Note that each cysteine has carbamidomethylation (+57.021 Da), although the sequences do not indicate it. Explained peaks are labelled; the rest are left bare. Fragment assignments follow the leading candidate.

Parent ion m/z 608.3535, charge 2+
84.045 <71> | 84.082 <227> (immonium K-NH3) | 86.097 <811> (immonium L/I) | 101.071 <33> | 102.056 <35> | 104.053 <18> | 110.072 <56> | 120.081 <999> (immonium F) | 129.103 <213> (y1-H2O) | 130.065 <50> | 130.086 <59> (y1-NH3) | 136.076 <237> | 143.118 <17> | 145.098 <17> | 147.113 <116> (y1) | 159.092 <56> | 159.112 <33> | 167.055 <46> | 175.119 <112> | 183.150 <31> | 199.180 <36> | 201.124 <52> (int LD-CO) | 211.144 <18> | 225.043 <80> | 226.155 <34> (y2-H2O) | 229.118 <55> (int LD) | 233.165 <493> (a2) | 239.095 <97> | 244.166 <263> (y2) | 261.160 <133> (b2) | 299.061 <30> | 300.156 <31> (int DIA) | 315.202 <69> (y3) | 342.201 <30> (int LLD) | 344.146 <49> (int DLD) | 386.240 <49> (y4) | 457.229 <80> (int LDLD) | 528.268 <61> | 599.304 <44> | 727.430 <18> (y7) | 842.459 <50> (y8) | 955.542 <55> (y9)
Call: FLLDLDIAAPK
Assignment confidence: 99%
Mods: none
Calculated mass: 1214.6911 Da
Mass error: +1.1 ppm
Bonds covered: 7 of 10
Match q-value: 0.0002
Precursor neutral mass: 1214.692 Da

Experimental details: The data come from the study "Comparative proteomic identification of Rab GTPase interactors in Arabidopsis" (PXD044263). Sample origin: Arabidopsis thaliana. Experimental condition: strain: Col-0; material: roots; treatment: naphthyl acetic acid; dose: 5 µM; time: 3 days after treatment (17 days growth); medium: 0.3x Murashige and Skoog, 1% sucrose, liquid; extract: anti-GFP co-immunoprecipitation of crosslinked microsomes. The proteins had been digested by trypsin. Data acquired on Q Exactive.